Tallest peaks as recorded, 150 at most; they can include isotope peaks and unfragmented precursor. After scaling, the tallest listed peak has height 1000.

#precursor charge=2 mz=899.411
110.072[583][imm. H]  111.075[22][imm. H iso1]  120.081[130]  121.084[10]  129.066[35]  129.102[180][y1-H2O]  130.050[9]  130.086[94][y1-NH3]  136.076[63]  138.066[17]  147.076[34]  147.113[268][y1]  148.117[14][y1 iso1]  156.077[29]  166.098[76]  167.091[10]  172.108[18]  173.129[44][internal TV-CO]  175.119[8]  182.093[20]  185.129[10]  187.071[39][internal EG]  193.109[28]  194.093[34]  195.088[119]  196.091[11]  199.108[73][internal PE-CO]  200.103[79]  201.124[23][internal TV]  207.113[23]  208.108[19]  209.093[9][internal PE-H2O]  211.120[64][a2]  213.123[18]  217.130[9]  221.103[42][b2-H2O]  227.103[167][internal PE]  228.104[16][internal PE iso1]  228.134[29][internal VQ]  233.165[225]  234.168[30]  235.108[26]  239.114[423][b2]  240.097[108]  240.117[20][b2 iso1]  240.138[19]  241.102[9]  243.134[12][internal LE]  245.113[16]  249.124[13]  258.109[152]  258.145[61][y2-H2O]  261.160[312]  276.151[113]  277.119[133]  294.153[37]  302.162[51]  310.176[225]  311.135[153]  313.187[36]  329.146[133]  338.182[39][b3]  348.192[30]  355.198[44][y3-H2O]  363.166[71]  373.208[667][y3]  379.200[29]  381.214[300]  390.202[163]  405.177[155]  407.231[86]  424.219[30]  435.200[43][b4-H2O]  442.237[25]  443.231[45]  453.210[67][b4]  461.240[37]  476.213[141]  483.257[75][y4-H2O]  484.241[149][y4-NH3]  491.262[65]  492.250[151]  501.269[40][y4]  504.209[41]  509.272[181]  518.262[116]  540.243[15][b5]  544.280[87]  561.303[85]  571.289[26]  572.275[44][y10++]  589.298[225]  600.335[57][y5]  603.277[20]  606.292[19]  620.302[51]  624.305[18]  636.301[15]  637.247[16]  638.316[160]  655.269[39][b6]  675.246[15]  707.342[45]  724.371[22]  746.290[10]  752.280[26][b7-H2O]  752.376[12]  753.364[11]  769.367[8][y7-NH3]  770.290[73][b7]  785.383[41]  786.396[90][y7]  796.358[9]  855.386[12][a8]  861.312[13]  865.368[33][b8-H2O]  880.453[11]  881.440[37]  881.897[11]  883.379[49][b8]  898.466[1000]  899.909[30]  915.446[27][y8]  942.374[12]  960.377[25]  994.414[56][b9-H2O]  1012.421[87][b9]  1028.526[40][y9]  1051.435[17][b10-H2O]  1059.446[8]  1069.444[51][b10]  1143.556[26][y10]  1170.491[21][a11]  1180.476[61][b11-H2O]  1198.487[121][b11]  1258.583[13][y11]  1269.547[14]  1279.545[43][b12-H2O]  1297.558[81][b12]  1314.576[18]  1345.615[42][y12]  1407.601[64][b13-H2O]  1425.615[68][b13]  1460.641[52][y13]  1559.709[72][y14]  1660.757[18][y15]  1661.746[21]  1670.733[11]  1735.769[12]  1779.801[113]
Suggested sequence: HTVDSDDLEGEVQPEK (confidence 0.99)
PTMs: none
Chemical formula: C74H116N20O32
Explained intensity: 42%
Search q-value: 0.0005
Specificity: one end was not made by the enzyme

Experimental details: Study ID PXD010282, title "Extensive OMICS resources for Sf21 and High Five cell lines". Species in the dataset: Spodoptera frugiperda and Trichoplusia ni. The sample: strain: Sf21; material: cells; extract: tryptic peptides, high pH reversed-phase prefractionated; method: MaxQuant Andromeda peak list, HCD FTMS. The proteins underwent trypsin digestion. The peak lists were processed by MaxQuant, which moves fragments of known charge to their 1+ m/z.